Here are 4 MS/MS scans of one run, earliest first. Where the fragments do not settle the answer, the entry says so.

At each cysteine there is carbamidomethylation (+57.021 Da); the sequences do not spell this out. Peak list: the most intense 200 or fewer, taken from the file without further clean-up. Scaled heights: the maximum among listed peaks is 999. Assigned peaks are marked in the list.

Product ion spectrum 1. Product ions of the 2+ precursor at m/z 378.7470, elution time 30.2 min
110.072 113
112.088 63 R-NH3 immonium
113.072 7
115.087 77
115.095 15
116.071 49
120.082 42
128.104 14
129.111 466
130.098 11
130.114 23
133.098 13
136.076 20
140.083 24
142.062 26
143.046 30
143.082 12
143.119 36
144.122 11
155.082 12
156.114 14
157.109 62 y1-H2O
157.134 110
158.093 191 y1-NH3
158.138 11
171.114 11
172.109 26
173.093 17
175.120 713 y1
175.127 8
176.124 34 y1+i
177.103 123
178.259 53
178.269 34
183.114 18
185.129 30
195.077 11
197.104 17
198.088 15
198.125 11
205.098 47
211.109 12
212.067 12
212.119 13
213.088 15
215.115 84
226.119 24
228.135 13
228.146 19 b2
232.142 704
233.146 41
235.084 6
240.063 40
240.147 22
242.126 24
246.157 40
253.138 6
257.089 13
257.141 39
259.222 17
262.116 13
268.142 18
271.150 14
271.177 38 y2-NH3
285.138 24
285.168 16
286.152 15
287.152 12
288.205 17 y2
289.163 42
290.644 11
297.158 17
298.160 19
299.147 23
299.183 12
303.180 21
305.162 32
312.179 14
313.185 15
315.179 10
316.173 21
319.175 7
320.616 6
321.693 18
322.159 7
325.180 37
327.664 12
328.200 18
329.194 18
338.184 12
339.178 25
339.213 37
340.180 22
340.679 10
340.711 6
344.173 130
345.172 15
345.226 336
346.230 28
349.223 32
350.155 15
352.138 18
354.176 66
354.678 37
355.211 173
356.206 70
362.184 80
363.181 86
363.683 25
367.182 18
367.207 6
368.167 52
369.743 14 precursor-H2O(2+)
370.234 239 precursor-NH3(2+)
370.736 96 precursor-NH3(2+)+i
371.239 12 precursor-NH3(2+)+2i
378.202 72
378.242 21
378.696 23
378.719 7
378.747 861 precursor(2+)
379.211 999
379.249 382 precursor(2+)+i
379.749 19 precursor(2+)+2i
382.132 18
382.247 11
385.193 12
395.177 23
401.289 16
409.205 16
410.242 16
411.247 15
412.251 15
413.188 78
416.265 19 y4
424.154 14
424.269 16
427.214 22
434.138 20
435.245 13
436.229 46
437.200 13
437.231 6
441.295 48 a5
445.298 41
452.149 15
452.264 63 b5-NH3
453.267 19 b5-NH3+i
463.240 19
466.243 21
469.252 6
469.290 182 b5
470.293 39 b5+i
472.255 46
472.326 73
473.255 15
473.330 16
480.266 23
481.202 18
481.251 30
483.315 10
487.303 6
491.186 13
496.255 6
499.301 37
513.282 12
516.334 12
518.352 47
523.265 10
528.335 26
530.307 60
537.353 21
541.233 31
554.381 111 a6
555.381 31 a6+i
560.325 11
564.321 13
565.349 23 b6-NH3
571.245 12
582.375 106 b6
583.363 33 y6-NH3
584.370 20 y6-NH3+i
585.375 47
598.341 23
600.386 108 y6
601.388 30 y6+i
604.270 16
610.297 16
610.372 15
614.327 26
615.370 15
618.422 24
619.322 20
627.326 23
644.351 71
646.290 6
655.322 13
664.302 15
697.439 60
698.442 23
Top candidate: RALGALR
Confidence: 0.60

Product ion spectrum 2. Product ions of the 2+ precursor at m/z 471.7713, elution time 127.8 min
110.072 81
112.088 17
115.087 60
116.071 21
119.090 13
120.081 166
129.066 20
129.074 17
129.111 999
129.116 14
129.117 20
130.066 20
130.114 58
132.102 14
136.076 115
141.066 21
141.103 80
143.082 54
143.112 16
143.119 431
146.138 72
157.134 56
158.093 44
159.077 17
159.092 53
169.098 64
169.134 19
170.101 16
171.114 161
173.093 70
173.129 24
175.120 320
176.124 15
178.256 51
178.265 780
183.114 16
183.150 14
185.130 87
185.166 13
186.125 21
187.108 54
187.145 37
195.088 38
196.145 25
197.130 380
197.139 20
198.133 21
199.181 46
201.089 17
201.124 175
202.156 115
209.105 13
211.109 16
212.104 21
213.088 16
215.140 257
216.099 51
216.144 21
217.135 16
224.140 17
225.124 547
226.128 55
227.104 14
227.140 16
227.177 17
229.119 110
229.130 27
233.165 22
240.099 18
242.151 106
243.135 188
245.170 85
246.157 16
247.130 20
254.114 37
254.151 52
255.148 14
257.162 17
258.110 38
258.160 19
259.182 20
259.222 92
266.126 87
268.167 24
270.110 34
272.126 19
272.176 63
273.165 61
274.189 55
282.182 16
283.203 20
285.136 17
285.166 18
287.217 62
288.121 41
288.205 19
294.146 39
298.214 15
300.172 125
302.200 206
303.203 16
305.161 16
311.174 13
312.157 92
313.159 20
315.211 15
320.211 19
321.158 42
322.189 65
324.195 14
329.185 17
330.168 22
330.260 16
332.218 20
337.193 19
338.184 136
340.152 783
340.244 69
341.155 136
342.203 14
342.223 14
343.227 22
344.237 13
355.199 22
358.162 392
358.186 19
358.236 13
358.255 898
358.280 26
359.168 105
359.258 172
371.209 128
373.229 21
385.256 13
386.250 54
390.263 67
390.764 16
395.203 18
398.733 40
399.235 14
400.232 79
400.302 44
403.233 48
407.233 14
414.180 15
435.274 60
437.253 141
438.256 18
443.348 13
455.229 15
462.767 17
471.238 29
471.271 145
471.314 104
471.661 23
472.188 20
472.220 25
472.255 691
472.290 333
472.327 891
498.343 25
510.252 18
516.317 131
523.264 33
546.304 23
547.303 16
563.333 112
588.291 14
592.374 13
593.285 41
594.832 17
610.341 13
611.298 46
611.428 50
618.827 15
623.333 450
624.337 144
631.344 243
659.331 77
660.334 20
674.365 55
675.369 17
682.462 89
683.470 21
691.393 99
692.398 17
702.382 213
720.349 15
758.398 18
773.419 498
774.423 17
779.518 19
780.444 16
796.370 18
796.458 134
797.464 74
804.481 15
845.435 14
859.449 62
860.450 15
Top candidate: not identified

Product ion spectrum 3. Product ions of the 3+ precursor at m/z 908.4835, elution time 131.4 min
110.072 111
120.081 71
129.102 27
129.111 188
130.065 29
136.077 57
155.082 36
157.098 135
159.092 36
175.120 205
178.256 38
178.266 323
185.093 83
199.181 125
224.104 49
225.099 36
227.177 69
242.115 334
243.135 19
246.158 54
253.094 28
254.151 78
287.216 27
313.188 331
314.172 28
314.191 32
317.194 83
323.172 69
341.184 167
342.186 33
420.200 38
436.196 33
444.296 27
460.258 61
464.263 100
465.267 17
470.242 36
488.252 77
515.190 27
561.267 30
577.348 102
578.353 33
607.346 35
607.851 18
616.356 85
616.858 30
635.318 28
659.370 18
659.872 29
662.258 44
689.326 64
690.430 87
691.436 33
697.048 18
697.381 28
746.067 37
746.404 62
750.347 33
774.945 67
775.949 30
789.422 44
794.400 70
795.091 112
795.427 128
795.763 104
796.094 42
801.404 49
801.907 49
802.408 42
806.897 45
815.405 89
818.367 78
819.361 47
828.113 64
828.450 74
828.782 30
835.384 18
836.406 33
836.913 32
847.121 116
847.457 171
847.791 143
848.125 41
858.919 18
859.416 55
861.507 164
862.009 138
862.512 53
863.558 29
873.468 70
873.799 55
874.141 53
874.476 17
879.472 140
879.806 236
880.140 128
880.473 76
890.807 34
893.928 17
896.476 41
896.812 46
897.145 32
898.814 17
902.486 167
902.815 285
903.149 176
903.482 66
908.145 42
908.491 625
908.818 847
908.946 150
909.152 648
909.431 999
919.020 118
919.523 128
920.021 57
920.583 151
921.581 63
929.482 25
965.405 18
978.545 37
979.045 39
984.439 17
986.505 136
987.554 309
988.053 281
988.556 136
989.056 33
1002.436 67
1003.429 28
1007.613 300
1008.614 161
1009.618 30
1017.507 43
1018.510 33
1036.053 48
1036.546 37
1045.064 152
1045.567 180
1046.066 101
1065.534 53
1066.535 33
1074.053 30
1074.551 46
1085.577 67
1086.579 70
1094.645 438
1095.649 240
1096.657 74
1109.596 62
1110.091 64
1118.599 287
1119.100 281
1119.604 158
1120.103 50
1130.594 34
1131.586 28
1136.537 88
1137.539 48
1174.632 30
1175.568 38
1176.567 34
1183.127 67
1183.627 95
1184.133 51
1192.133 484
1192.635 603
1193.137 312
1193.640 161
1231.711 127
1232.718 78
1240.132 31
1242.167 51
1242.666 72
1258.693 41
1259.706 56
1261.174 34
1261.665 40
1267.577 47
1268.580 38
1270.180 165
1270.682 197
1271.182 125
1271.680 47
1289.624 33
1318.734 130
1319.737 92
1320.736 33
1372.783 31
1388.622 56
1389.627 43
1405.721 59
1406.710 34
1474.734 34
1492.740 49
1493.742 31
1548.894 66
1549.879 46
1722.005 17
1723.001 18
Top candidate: unidentified

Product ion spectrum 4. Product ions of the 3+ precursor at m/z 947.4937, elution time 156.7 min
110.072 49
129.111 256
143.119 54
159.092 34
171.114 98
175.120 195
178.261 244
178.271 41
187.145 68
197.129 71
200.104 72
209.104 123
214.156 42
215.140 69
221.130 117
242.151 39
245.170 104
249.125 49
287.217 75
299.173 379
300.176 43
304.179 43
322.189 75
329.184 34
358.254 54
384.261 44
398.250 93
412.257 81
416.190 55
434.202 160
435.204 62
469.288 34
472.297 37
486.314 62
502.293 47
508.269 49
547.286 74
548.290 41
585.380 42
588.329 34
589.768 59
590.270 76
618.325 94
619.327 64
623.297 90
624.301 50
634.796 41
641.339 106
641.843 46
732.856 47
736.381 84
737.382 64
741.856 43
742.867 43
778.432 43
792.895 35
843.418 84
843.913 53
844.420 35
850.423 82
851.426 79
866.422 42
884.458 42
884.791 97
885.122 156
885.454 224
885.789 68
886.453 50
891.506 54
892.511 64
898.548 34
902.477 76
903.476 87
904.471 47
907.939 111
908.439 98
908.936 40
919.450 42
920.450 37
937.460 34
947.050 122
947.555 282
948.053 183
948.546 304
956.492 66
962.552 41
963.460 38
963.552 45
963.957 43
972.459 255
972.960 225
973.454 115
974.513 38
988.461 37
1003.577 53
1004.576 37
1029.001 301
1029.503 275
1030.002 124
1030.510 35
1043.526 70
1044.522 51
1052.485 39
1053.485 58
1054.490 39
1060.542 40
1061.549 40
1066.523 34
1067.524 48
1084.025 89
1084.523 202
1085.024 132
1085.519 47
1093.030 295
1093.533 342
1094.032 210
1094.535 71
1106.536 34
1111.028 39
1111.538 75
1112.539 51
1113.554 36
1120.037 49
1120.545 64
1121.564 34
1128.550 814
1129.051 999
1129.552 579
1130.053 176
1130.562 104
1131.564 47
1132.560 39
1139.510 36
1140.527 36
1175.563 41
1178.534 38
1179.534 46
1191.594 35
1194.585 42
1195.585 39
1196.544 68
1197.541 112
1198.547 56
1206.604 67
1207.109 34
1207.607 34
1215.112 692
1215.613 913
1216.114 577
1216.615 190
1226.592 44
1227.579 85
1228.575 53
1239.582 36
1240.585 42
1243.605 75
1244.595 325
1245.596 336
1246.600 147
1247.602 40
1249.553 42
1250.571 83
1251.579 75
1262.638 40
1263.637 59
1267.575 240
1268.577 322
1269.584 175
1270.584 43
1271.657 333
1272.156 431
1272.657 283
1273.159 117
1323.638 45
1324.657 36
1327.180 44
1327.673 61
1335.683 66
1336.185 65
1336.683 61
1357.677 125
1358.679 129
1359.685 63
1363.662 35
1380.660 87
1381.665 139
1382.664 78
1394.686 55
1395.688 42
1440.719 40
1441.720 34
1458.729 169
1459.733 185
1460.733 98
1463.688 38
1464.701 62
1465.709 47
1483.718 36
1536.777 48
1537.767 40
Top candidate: unknown

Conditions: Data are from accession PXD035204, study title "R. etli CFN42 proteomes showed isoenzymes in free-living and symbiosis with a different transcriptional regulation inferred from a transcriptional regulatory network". organism=Rhizobium etli CFN 42. Protein cleavage by trypsin. Peptides were fragmented with HCD and the spectra were recorded on LTQ.